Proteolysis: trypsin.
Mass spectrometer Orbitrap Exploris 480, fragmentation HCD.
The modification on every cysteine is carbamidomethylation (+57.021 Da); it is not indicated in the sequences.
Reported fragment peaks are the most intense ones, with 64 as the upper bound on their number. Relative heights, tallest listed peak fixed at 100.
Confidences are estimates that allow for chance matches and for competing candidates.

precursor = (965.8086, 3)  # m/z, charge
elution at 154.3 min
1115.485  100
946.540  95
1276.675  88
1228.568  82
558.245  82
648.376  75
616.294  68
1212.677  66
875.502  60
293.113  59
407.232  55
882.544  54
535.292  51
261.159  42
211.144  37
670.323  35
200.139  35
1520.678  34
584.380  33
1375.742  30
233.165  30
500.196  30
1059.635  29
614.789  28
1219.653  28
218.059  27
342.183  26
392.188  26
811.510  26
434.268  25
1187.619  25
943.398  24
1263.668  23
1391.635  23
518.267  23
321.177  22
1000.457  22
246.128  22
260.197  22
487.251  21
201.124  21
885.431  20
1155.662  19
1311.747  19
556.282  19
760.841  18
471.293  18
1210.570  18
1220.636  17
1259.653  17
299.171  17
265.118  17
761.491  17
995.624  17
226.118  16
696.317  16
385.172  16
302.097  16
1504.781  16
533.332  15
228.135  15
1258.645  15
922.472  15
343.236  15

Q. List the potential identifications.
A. TAAKDEPTADDLYEVGCIANILQM[Oxidation]LK 99%

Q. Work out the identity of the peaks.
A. 260.197 y2 | 407.232 y3 | 535.292 y4 | 648.376 y5 | 875.502 y7 | 946.540 y8 | 1219.653 y10 | 1276.675 y11 | 1375.742 y12 | 1504.781 y13 | 487.251 b5 | 616.294 b6 | 885.431 b9 | 1000.457 b10 | 1115.485 b11 | 558.245 b11^2+ | 1228.568 b12 | 614.789 b12^2+ | 1391.635 b13 | 696.317 b13^2+ | 1520.678 b14 | 760.841 b14^2+ | 343.236 y3-CH4SO | 471.293 y4-CH4SO | 518.267 y4-NH3 | 584.380 y5-CH4SO | 882.544 y8-CH4SO | 995.624 y9-CH4SO | 1155.662 y10-CH4SO | 1212.677 y11-CH4SO | 1259.653 y11-NH3 | 1311.747 y12-CH4SO | 226.118 b3-H2O | 1210.570 b12-H2O | 200.139 AK internal | 218.059 GC internal | 228.135 NI internal | 265.118 YE-CO internal | 293.113 YE internal | 299.171 IAN internal | 302.097 ADD internal | 385.172 PTAD internal | 500.196 PTADD internal

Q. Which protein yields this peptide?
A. Lon protease (lon, Q1LM64), residues 60 to 85.